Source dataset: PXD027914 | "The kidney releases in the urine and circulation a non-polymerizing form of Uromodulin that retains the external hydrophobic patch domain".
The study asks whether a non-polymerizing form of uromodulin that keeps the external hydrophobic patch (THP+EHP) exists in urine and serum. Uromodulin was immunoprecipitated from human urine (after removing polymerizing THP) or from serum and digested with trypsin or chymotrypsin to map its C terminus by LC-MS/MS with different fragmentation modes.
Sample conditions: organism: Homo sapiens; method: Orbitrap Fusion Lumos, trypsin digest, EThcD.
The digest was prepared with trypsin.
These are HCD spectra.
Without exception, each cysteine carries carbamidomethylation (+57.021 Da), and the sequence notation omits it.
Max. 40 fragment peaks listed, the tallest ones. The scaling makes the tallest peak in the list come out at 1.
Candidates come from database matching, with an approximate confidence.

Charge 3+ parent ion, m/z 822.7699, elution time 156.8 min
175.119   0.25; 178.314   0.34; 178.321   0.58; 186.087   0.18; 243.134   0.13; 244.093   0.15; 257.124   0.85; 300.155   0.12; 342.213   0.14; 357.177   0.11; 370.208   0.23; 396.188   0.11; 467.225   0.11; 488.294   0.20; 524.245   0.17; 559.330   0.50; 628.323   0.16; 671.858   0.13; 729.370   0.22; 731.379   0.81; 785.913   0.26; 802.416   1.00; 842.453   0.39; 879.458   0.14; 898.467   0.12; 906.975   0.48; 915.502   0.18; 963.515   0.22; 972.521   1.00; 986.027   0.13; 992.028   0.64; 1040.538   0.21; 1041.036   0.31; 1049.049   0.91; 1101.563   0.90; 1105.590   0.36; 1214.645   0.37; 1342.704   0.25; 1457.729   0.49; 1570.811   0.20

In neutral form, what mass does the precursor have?
2465.288 Da [(m/z − 1.00728) × 3].

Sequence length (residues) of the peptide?
Length: 25 residues.

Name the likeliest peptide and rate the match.
AGQLNGLELLDQLEGLAGDAGAGKR [very high]

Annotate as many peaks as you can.
y1+: 175.12
int GQ: 186.09
int LE: 243.13
int DQ: 244.09
b3+: 257.12
int GLE: 300.16
a4+: 342.21
int LDQ: 357.18
b4+: 370.21
b5-NH3+: 467.23
y5+: 488.29
b6-NH3+: 524.25
y6+: 559.33
y14++: 671.86
y15++: 729.37
y8+: 731.38
y16++: 785.91
y9+: 802.42
y17++: 842.45
b9-NH3+: 879.46
y10-NH3+: 898.47
y18++: 906.98
y10+: 915.50
y19++: 963.52
y11+: 972.52
y20++: 992.03
y21-NH3++: 1040.54
y21-NH3++ M+1: 1041.04
y21++: 1049.05
y12+: 1101.56
y22++: 1105.59
y13+: 1214.65
y14+: 1342.70
y15+: 1457.73
y16+: 1570.81

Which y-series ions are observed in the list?
y1, y5, y6, y8, y9, y10, y11, y12, y13, y14, y15, y16, y17, y18, y19, y20, y21 and y22.

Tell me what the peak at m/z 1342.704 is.
At m/z 1342.704 the ion is y14+, which denotes the last 14 residues (QLEGLAGDAGAGKR), charge 1+.

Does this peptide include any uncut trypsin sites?
Uncut after K24; total 1.